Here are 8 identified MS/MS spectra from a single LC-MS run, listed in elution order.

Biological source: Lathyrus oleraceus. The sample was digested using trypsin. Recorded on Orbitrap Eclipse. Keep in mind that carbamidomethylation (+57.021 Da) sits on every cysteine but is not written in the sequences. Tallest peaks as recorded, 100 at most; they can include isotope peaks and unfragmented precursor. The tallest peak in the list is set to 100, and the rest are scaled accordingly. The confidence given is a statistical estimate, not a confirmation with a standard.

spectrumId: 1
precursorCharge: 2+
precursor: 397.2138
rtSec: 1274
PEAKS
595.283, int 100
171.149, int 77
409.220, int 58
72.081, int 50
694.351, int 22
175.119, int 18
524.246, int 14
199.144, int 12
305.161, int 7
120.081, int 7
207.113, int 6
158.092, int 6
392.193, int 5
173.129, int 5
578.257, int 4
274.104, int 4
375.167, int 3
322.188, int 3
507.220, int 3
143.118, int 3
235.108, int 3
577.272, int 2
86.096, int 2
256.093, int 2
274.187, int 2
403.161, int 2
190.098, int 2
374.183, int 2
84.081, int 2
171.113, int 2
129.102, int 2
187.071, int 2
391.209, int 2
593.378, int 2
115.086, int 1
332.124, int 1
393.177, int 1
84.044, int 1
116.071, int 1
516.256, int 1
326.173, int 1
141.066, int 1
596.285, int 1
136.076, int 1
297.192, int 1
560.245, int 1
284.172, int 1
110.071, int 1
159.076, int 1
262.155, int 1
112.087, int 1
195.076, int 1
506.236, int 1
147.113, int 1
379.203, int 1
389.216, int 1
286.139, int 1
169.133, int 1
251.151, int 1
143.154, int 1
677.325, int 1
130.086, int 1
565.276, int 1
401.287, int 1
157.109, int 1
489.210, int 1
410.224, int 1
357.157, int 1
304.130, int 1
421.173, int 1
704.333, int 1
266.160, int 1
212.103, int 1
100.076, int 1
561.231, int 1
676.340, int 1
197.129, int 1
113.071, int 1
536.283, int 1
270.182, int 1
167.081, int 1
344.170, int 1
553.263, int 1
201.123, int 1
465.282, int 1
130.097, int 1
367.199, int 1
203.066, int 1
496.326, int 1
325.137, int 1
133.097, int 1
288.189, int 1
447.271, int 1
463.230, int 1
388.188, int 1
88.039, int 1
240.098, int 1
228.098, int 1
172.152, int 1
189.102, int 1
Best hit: VVADSFR [99%]
Matched peaks:
imm. V 72.081
imm. D 88.039
imm. R-NH3 112.087
imm. F 120.081
internal-VA-CO 143.118
y(1)-H2O 157.109
y(1)-NH3 158.092
internal-AD-CO 159.076
internal-VA 171.113
a(2) 171.149
a(2) 13C 172.152
y(1) 175.119
internal-AD 187.071
b(2) 199.144
internal-DS 203.066
internal-SF-CO 207.113
internal-SF 235.108
internal-ADS-H2O 256.093
b(3) 270.182
internal-ADS 274.104
internal-VAD 286.139
y(2)-NH3 305.161
y(2) 322.188
b(4)-H2O 367.199
y(3)-H2O 391.209
y(3)-NH3 392.193
y(3) 409.220
y(3) 13C 410.224
internal-ADSF 421.173
y(4)-H2O 506.236
y(4)-NH3 507.220
y(4) 524.246
y(5)-H2O 577.272
y(5)-NH3 578.257
y(5) 595.283
y(5) 13C 596.285
y(6)-H2O 676.340
y(6)-NH3 677.325
y(6) 694.351

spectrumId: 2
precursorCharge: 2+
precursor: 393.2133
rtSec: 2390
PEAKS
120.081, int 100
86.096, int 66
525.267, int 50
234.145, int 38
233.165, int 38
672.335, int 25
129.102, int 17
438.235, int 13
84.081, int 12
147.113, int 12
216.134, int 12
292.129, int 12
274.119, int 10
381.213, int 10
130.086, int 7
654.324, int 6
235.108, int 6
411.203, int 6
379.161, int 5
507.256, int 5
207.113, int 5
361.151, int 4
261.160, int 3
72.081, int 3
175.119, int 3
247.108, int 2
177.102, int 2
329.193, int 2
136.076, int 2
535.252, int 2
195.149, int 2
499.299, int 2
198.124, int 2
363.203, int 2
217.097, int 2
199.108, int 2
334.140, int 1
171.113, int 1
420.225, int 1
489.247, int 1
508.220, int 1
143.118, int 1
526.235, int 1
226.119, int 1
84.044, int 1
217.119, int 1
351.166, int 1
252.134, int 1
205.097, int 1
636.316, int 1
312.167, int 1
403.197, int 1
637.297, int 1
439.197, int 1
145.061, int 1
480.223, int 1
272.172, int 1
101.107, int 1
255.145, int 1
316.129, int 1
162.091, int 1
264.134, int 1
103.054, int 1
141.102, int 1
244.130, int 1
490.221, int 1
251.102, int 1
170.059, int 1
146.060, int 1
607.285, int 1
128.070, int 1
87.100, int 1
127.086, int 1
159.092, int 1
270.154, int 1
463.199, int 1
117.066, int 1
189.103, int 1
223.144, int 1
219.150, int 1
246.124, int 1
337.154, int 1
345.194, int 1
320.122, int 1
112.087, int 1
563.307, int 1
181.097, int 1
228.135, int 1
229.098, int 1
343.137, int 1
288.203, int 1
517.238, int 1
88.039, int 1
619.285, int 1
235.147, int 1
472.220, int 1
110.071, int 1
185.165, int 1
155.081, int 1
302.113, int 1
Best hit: LFSGFSK [99%]
Matched peaks:
imm. K-NH3 84.081
imm. L/I 86.096
imm. L/I 13C 87.100
imm. K 101.107
internal-SG-CO 117.066
imm. F 120.081
y(1)-H2O 129.102
y(1)-NH3 130.086
internal-SG 145.061
y(1) 147.113
internal-GF-CO 177.102
internal-GF 205.097
internal-FS-CO 207.113
y(2)-H2O 216.134
internal-FS-H2O 217.097
y(2)-NH3 217.119
a(2) 233.165
y(2) 234.145
internal-FS 235.108
y(2) 13C 235.147
b(2) 261.160
internal-FSG-H2O 274.119
internal-FSG 292.129
y(3)-H2O 363.203
internal-SGFS 379.161
y(3) 381.213
y(4)-H2O 420.225
y(4) 438.235
internal-FSGF 439.197
y(5)-H2O 507.256
y(5) 525.267
y(6)-H2O 654.324
y(6) 672.335

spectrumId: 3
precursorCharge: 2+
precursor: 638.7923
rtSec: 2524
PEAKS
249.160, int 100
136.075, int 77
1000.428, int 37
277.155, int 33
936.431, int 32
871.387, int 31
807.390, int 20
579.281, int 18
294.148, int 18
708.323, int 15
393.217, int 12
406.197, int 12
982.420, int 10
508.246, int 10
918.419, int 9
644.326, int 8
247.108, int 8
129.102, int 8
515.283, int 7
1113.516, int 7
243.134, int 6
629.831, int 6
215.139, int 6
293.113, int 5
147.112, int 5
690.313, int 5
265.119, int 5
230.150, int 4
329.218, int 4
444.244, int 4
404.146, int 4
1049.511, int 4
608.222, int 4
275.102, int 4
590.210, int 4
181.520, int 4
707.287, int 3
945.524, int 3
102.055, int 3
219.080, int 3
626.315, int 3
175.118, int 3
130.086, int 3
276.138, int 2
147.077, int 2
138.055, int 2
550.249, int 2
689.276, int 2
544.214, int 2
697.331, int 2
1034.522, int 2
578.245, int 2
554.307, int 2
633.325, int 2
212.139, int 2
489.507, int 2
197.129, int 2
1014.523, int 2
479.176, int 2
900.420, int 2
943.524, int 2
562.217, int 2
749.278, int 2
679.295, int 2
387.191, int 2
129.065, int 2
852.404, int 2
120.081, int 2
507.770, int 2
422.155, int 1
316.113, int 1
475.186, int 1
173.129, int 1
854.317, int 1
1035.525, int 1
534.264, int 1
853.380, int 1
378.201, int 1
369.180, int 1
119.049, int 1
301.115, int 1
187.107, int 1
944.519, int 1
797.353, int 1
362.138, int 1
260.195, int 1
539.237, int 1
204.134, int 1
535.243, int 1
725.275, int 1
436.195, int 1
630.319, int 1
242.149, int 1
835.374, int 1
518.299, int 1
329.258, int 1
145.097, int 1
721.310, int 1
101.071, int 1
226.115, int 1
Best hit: YLEYEADVM[+15.9949]K [99%]
Matched peaks:
imm. E 102.055
y(1)-H2O 129.102
y(1)-NH3 130.086
imm. Y 136.075
y(1) 147.112
internal-LE-CO 215.139
y(2)-CH4SO 230.150
internal-LE 243.134
a(2) 249.160
internal-EY-CO 265.119
internal-EY-H2O 275.102
y(2)-H2O 276.138
b(2) 277.155
internal-EY 293.113
y(2) 294.148
internal-EAD 316.113
y(3)-CH4SO 329.218
internal-DVM[+15.9949] 362.138
a(3) 378.201
y(3) 393.217
internal-EYE-H2O 404.146
b(3) 406.197
internal-EYE 422.155
y(7)++ 436.195
y(4)-CH4SO 444.244
internal-YEAD 479.176
y(4) 508.246
y(5)-CH4SO 515.283
internal-LEYE 535.243
y(5) 579.281
y(6)-CH4SO 644.326
y(6)-H2O 690.313
y(6) 708.323
y(7)-CH4SO 807.390
y(7)-H2O 853.380
y(7) 871.387
y(8)-CH4SO 936.431
y(8)-H2O 982.420
y(8) 1000.428
y(9)-CH4SO 1049.511
y(9) 1113.516

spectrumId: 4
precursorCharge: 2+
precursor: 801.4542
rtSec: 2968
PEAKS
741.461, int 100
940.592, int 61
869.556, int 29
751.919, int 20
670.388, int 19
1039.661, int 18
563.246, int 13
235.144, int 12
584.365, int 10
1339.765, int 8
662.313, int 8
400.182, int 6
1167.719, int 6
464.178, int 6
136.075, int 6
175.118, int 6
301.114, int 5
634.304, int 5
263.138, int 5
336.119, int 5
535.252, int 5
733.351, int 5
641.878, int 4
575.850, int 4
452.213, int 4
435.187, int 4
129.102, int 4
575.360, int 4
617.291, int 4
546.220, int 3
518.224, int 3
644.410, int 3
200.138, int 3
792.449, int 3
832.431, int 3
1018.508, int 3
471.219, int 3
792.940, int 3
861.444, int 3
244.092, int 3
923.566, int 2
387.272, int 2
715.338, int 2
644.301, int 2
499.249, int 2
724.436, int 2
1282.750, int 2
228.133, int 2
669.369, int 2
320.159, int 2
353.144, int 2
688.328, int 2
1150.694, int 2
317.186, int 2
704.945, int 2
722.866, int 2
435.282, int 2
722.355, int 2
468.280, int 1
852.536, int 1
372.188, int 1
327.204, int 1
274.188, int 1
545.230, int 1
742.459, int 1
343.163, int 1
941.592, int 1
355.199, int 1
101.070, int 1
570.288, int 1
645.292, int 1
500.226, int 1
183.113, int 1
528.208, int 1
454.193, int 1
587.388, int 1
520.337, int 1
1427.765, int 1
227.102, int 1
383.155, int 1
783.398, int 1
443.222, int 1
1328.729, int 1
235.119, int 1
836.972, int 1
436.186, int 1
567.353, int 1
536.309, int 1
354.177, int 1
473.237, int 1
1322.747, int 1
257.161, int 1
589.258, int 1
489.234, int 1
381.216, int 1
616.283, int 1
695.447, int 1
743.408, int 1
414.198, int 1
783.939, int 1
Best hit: VYGDQVAKPGSIIVR [99%]
Matched peaks:
imm. Q 101.070
imm. Y 136.075
y(1) 175.118
internal-AK 200.138
internal-QV 228.133
a(2) 235.144
internal-DQ 244.092
y(2)-NH3 257.161
b(2) 263.138
y(2) 274.188
internal-GDQ 301.114
b(3) 320.159
internal-YGD 336.119
internal-DQV 343.163
internal-PGSI 355.199
y(3) 387.272
internal-GDQV 400.182
internal-DQVA 414.198
b(4) 435.187
y(8)++ 435.282
b(4) 13C 436.186
internal-YGDQ 464.178
internal-PGSII 468.280
y(10)++ 520.337
a(5) 535.252
b(5)-H2O 545.230
b(5)-NH3 546.220
b(5) 563.246
internal-PGSIIV 567.353
y(11)-H2O++ 575.360
y(11)-NH3++ 575.850
y(11)++ 584.365
y(5) 587.388
y(12)++ 641.878
b(6)-H2O 644.301
y(6) 644.410
b(6)-NH3 645.292
b(6) 662.313
y(13)++ 670.388
b(7)-H2O 715.338
y(7)-NH3 724.436
b(7) 733.351
y(7) 741.461
y(7) 13C 742.459
y(14)-NH3++ 743.408
y(14)++ 751.919
parent-H2O++ 792.449
parent-NH3++ 792.940
y(8)-NH3 852.536
b(8) 861.444
y(8) 869.556
y(9)-NH3 923.566
y(9) 940.592
y(9) 13C 941.592
y(10) 1039.661
y(11)-NH3 1150.694
y(11) 1167.719
y(12) 1282.750
y(13)-NH3 1322.747
b(13) 1328.729
y(13) 1339.765

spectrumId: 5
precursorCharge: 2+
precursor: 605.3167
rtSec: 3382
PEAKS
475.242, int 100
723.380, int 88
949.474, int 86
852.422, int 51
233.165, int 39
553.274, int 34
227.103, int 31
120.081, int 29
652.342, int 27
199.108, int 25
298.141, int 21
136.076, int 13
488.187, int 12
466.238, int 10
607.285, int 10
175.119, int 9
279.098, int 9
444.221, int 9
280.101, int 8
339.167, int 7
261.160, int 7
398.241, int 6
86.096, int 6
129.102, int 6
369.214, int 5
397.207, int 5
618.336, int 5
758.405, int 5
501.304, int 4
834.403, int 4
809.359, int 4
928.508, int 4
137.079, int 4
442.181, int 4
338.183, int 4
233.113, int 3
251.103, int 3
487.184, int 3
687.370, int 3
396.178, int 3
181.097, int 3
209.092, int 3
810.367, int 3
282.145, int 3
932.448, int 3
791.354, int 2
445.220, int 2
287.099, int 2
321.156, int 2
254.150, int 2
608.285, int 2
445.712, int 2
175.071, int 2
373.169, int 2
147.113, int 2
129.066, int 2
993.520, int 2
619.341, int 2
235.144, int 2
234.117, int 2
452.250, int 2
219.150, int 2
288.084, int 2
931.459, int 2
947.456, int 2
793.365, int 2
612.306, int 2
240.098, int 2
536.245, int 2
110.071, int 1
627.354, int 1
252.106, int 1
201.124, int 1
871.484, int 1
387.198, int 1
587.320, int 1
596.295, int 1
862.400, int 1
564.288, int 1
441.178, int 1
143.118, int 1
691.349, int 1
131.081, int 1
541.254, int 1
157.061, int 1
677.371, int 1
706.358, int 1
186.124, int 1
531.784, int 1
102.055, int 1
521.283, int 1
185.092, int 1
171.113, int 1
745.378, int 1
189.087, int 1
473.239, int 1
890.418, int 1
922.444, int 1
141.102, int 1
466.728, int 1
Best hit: FLPEAVSQYR [99%]
Matched peaks:
imm. L/I 86.096
imm. E 102.055
imm. F 120.081
imm. Y 136.076
imm. Y 13C 137.079
internal-AV-CO 143.118
internal-AV 171.113
y(1) 175.119
internal-PE-CO 199.108
internal-PE-H2O 209.092
internal-PE 227.103
a(2) 233.165
b(2) 261.160
internal-PEA 298.141
y(2)-NH3 321.156
y(2) 338.183
internal-PEAV 397.207
y(3) 466.238
y(8)-NH3++ 466.728
y(8)++ 475.242
y(9)++ 531.784
y(4)-NH3 536.245
y(4) 553.274
y(5) 652.342
y(6)-NH3 706.358
y(6) 723.380
y(7) 852.422
y(8)-H2O 931.459
y(8)-NH3 932.448
y(8) 949.474

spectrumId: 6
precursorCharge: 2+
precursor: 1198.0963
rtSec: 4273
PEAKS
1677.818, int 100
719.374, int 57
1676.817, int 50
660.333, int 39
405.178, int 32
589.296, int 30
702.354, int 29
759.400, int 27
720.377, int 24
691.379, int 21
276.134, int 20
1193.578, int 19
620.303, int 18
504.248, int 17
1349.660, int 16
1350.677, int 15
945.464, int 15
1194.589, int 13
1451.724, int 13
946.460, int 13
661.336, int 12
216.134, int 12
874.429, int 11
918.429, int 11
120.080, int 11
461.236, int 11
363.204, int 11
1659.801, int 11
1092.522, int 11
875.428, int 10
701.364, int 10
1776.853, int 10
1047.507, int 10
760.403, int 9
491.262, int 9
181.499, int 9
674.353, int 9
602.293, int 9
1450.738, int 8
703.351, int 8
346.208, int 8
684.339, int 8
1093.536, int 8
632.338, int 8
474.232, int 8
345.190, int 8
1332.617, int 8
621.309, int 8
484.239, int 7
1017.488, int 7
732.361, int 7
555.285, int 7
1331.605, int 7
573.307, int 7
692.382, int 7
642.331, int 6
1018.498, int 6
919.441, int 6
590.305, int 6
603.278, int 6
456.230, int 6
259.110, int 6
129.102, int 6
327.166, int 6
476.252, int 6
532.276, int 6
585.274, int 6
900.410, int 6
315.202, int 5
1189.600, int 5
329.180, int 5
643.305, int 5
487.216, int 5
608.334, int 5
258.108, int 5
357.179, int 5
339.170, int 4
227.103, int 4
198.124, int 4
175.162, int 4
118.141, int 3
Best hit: SKFQEVPETGVTFADVAGADQAK [99%]
Matched peaks:
imm. F 120.080
y(1)-H2O 129.102
b(2)-H2O 198.124
b(2) 216.134
internal-PE 227.103
internal-QE 258.108
internal-FQ 276.134
y(3)-NH3 329.180
b(3)-H2O 345.190
y(3) 346.208
internal-QEV 357.179
b(3) 363.204
internal-FQE 405.178
y(4) 461.236
b(4)-NH3 474.232
internal-PETGV 484.239
b(4) 491.262
internal-FQEV 504.248
y(5) 532.276
y(6) 589.296
y(6) 13C 590.305
b(5)-H2O 602.293
b(5)-NH3 603.278
b(5) 620.303
b(5) 13C 621.309
y(7)-H2O 642.331
y(7)-NH3 643.305
y(7) 660.333
y(7) 13C 661.336
a(6) 691.379
a(6) 13C 692.382
b(6)-H2O 701.364
b(6)-NH3 702.354
b(6)-NH3 13C 703.351
b(6) 719.374
b(6) 13C 720.377
y(8) 759.400
y(8) 13C 760.403
y(9) 874.429
y(9) 13C 875.428
b(8) 945.464
b(8) 13C 946.460
y(11) 1092.522
parent-NH3++ 1189.600
y(12) 1193.578
y(12) 13C 1194.589
y(14) 1349.660
b(13) 1450.738
y(17)-NH3 1659.801
y(17) 1676.817
y(17) 13C 1677.818

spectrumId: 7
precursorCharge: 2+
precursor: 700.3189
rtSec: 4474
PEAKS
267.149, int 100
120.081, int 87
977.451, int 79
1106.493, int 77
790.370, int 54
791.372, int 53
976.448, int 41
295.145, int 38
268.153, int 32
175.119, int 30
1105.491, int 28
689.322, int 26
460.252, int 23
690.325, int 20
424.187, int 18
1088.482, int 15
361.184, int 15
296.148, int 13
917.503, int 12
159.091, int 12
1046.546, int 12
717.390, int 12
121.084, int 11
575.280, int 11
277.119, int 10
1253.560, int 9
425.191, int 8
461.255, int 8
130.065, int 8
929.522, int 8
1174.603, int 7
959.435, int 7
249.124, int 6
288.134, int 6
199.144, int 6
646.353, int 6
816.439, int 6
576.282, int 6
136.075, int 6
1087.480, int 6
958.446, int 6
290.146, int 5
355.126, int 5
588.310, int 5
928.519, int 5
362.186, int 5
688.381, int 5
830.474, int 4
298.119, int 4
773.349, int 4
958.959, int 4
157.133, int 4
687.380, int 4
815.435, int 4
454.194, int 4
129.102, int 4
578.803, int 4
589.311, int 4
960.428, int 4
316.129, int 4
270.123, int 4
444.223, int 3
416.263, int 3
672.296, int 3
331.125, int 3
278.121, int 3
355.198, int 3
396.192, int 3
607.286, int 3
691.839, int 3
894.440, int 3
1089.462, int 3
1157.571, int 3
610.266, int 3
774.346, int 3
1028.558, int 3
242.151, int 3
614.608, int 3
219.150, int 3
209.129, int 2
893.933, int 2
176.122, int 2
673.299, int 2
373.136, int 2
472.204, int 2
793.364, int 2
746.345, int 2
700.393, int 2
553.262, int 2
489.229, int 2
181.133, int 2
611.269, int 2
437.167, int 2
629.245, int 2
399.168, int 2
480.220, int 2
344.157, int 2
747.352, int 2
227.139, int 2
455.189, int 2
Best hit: FFEWTNDVADR [99%]
Matched peaks:
imm. F 120.081
imm. F 13C 121.084
imm. W 159.091
y(1) 175.119
y(1) 13C 176.122
internal-FE-CO 249.124
a(2) 267.149
a(2) 13C 268.153
internal-WT-H2O 270.123
internal-FE 277.119
internal-FE 13C 278.121
internal-WT 288.134
y(2) 290.146
b(2) 295.145
b(2) 13C 296.148
internal-EW-H2O 298.119
internal-EW 316.129
internal-TND 331.125
y(3)-NH3 344.157
y(3) 361.184
y(3) 13C 362.186
a(3) 396.192
b(3) 424.187
b(3) 13C 425.191
y(4) 460.252
y(4) 13C 461.255
y(8)-NH3++ 480.220
y(5) 575.280
y(5) 13C 576.282
b(4) 610.266
b(4) 13C 611.269
y(6)-NH3 672.296
y(6)-NH3 13C 673.299
y(6) 689.322
y(6) 13C 690.325
y(7)-NH3 773.349
y(7)-NH3 13C 774.346
y(7) 790.370
y(7) 13C 791.372
y(8)-H2O 958.446
y(8) 976.448
y(9)-H2O 1087.480
y(9) 1105.491

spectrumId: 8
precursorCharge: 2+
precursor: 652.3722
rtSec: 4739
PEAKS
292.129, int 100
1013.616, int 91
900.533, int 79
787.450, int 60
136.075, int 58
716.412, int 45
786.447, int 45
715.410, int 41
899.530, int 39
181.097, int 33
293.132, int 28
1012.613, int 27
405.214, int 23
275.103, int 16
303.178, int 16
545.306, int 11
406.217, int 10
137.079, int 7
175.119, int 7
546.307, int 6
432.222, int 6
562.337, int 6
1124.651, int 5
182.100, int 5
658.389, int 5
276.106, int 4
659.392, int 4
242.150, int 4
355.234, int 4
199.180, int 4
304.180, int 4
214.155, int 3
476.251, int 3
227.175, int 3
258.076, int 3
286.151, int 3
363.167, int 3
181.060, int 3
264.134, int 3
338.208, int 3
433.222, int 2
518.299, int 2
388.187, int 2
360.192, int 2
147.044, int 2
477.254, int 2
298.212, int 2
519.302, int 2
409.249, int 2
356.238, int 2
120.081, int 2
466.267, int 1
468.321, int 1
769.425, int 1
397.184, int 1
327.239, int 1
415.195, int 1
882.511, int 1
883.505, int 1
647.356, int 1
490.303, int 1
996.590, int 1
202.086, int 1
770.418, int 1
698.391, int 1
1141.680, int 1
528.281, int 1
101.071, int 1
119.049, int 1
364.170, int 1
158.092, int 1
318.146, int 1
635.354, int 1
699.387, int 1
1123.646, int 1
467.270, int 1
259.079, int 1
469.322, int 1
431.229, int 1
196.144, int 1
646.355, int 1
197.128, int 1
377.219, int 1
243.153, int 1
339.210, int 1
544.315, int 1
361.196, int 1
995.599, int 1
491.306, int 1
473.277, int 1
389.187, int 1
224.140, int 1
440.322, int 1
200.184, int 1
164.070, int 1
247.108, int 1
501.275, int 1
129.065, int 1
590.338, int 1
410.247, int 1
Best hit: YQILAGIIEQR [99%]
Matched peaks:
imm. Q 101.071
internal-AG 129.065
imm. Y 136.075
imm. Y 13C 137.079
y(1)-NH3 158.092
y(1) 175.119
internal-IL-CO 199.180
internal-IL-CO 13C 200.184
internal-QI-CO 214.155
internal-IL 227.175
internal-QI 242.150
internal-QI 13C 243.153
a(2) 264.134
b(2)-NH3 275.103
b(2)-NH3 13C 276.106
y(2)-NH3 286.151
b(2) 292.129
b(2) 13C 293.132
internal-ILA 298.212
y(2) 303.178
y(2) 13C 304.180
internal-QIL 355.234
internal-QIL 13C 356.238
a(3) 377.219
b(3)-NH3 388.187
b(3)-NH3 13C 389.187
b(3) 405.214
b(3) 13C 406.217
y(3)-NH3 415.195
y(3) 432.222
y(3) 13C 433.222
a(4) 490.303
b(4)-NH3 501.275
b(4) 518.299
y(4)-NH3 528.281
y(4) 545.306
y(4) 13C 546.307
b(6) 646.355
y(5) 658.389
y(5) 13C 659.392
y(6) 715.410
y(7)-NH3 769.425
y(7) 786.447
y(8)-NH3 882.511
y(8) 899.530
y(9) 1012.613
y(10)-NH3 1123.646